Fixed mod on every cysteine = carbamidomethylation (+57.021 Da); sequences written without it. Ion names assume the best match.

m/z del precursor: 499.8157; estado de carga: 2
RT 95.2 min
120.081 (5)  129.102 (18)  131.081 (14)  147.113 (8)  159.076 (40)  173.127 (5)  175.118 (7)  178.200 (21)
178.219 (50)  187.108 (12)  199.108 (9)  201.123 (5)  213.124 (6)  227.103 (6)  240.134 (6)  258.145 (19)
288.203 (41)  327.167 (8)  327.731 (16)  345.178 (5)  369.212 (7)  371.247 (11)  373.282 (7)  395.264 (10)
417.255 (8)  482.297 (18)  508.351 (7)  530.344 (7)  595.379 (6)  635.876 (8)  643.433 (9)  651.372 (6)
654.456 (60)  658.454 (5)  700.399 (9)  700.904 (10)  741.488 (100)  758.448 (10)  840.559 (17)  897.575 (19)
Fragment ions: 147.113 is y1 +K | 373.282 is y3 +LI | 654.456 is y6 +PLA | 327.731 is y6++ | 741.488 is y7 +S | 371.247 is y7++ | 840.559 is y8 +V | 897.575 is y9 +G | 159.076 is b2 +TG | 258.145 is b3 +V | 345.178 is b4 +S | 129.102 is y1-H2O | 240.134 is b3-H2O | 327.167 is b4-H2O | 131.081 is a2 | 187.108 is internal-VS | 369.212 is internal-SPLA | 395.264 is internal-PLAL | 508.351 is internal-PLALI
Top hit: TGVSPLALIK [99%]
Elemental formula: C46H83N11O13; Theoretical neutral mass: 997.6172 Da; Intensity explained: 60%; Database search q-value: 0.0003; Neutral mass: 997.617 Da; Residues whose order the peaks leave open: P5-A7

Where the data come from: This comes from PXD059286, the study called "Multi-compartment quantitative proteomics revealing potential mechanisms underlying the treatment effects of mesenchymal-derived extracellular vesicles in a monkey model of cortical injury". This sample is of Macaca mulatta origin. enzyme=trypsin. The instrument in this experiment was Orbitrap Fusion Lumos; ions were fragmented by HCD.